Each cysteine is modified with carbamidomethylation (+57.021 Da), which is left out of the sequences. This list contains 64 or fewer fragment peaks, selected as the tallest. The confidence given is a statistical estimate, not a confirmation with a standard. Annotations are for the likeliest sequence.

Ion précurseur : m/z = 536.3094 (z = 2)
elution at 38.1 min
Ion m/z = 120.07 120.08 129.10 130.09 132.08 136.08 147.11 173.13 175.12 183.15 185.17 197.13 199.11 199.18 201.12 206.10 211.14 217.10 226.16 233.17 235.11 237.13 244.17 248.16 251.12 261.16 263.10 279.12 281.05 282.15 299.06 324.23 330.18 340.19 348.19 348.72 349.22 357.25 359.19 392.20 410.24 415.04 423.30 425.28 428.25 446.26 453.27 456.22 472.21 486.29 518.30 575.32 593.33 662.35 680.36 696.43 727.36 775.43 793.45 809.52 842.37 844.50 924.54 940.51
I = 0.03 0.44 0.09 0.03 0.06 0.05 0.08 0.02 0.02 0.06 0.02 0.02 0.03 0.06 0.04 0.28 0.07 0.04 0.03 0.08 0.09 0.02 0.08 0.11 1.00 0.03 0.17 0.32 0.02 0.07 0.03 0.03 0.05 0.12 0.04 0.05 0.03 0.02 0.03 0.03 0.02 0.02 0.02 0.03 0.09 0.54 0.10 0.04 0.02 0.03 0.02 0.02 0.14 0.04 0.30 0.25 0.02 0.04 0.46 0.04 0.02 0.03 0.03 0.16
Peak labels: y1 +K (147.11), y2 +P (244.17), y3 +L (357.25), y4 +E (486.29), y6 +PI (696.43), y6(2+) (348.72), y7 +I (809.52), y8 +D (924.54), b2 +FD (263.10), y1-H2O (129.10), y1-NH3 (130.09), y2-H2O (226.16), a2 (235.11), a3 (348.19), internal-IPI (324.23), internal-PIE (340.19), internal-IPIE (453.27), immonium F (120.08)
Candidate: FDIPIELPK
Conf.: confident
Formula: C52H82N10O14
Calculated monoisotopic mass: 1070.6012 Da
Cleavages seen: 7 of 8
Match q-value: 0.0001
Measured neutral mass: 1070.604 Da
Residues the ladder does not order: P4-I5
Probably mixed in: MFLSFPTTK, 2+, precursor 536.28. Ions: y2 (248.16), b2 (279.12), b3 (392.20), y4 (446.26), y5 (593.33), y6 (680.36), y7 (793.45), y8 (940.51)

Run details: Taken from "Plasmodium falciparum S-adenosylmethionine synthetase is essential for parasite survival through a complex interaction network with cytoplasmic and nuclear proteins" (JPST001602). Proteins were cut into peptides with trypsin. Dissociation method: HCD.